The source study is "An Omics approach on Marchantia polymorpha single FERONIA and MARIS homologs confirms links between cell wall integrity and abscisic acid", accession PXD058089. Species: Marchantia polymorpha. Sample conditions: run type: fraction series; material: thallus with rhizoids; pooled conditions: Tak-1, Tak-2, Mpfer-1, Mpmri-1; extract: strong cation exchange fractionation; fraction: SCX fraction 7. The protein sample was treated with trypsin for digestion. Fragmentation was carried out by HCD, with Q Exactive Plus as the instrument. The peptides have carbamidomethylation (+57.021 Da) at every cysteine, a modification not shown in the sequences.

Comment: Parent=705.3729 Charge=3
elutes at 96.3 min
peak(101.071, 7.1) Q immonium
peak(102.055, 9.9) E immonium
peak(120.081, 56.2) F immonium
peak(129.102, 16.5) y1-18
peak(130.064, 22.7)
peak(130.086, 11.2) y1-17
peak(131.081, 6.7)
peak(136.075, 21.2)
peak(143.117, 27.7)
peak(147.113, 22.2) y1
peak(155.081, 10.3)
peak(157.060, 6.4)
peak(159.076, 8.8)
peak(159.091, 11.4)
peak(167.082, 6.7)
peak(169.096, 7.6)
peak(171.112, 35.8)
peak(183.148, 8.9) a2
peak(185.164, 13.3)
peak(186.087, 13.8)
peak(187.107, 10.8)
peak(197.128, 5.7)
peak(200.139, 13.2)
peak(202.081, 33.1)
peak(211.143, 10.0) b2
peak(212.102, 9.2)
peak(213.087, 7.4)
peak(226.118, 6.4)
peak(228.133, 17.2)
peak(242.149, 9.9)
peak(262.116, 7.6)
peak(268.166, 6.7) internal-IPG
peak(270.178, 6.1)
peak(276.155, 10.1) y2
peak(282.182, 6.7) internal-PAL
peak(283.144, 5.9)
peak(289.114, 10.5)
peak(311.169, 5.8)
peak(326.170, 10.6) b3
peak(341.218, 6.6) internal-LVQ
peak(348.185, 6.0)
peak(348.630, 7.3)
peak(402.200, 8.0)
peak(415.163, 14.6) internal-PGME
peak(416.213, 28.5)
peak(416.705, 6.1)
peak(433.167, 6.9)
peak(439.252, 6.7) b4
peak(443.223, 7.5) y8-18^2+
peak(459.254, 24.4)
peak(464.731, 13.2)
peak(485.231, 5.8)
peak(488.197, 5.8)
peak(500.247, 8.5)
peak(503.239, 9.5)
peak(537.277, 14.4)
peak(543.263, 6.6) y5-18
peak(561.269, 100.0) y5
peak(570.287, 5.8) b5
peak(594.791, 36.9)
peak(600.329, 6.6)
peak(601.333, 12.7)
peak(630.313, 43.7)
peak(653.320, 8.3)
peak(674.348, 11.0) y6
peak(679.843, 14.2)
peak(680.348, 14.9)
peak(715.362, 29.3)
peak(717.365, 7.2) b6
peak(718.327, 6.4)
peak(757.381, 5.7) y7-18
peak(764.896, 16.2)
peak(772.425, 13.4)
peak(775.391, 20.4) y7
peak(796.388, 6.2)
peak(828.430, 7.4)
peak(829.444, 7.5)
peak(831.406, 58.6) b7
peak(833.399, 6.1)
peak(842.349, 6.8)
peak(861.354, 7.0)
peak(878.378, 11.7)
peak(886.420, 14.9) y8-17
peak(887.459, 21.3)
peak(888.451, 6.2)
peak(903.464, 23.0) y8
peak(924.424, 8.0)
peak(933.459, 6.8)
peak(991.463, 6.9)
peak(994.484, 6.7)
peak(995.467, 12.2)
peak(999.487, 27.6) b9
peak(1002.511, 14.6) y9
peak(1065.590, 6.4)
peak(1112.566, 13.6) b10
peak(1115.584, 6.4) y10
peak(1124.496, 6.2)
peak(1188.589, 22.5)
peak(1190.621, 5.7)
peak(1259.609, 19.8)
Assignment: IPDLMFNPALVQTIPGMEK - very strong, 99%
Formula: C96H156N22O27S2 | Precursor error: +0.8 ppm | Backbone bonds with an ion: 14 of 18 | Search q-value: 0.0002 | Source protein: Actin-related protein 4 (MARPO_0063s0059, A0A2R6WRM8) | Protein positions: 317-335 | Protein's organism: Marchantia polymorpha